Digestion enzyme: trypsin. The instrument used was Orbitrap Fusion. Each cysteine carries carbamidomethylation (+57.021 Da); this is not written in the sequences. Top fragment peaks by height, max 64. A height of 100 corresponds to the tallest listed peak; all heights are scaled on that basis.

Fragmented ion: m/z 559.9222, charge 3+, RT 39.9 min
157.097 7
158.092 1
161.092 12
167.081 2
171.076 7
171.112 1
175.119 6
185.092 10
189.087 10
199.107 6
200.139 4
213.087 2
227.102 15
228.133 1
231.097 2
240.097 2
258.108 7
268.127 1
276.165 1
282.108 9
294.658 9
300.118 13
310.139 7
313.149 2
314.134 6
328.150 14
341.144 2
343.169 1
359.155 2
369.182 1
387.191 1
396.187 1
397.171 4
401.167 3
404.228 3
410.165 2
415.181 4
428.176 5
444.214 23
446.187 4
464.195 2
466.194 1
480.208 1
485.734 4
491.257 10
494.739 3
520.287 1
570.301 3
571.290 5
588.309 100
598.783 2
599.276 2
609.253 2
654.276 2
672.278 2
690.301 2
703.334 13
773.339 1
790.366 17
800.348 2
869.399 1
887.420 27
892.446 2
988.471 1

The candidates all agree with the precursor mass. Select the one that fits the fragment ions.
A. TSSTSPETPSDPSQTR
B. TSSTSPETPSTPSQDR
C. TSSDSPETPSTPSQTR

Answer: A (TSSTSPETPSDPSQTR). How many b and y ions does each candidate match? 14 for A, 10 for B and 7 for C.

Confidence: very strong, 99%
Marked peaks: 157.097: int. SP-CO; 158.092: y1-NH3; 161.092: a2; 167.081: int. SP-H2O; 171.076: b2-H2O; 171.112: int. TP-CO; 175.119: y1; 185.092: int. SP; 189.087: b2; 199.107: int. TP; 213.087: int. DP; 227.102: int. PE; 231.097: int. ET; 258.108: b3-H2O; 276.165: y2; 282.108: int. PSD-H2O; 294.658: y5++; 300.118: int. PSD; 310.139: int. PET-H2O; 313.149: int. PSQ; 314.134: int. SPE; 328.150: int. PET; 343.169: y6-H2O++; 359.155: b4-H2O; 397.171: int. PSDP; 401.167: int. TPSD; 404.228: y3; 415.181: int. TSPE; 428.176: int. DPSQ; 444.214: y8++; 446.187: b5-H2O; 464.195: b5; 485.734: y9-H2O++; 491.257: y4; 494.739: y9++; 570.301: y5-H2O; 588.309: y5; 598.783: y11-H2O++; 599.276: y11-NH3++; 672.278: b7-H2O; 703.334: y6; 790.366: y7; 887.420: y8; 988.471: y9